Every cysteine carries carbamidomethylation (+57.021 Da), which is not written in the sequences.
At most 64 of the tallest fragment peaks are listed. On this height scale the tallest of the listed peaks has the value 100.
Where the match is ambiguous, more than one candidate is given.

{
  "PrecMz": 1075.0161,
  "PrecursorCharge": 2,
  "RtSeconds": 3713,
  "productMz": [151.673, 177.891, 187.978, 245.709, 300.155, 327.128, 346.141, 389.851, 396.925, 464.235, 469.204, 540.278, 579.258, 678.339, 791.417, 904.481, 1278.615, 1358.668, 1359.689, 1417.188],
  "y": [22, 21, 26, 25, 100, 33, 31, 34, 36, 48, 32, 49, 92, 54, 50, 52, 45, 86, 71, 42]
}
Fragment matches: 464.235 = y(4); 579.258 = y(5) +D; 678.339 = y(6) +V; 791.417 = y(7) +L; 904.481 = y(8) +L; 1358.668 = y(13); 300.155 = b(3) +ALD; 327.128 = int PDGG
Proposed sequence: ALDFTQDPDGGQLLVDSETK
Estimated probability: 0.90
Theoretical neutral mass: 2148.0223 Da
Error: -2.1 ppm
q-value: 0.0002
Protein: 40S ribosomal protein S17 (MMYC01_209231, A0A175VUW6)
Position in protein: 90-109
Neutral mass: 2148.018 Da
Specificity: one end was not made by the enzyme
Stretches of unproven order: A1-D3, F4-D7, P8-Q12, S17-K20

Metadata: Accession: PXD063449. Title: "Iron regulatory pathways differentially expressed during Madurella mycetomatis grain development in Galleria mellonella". The sample was prepared from Madurella mycetomatis. Sample details: strain: MM55; material: mycelia; treatment: iron limitation; time: 7 days; medium: iron-deplete yeast nitrogen base with glucose and glutamine, pH 6.5; extract: SDS lysate, FASP tryptic digest. Digestion enzyme: trypsin. Mass spectrometer Q Exactive, fragmentation HCD.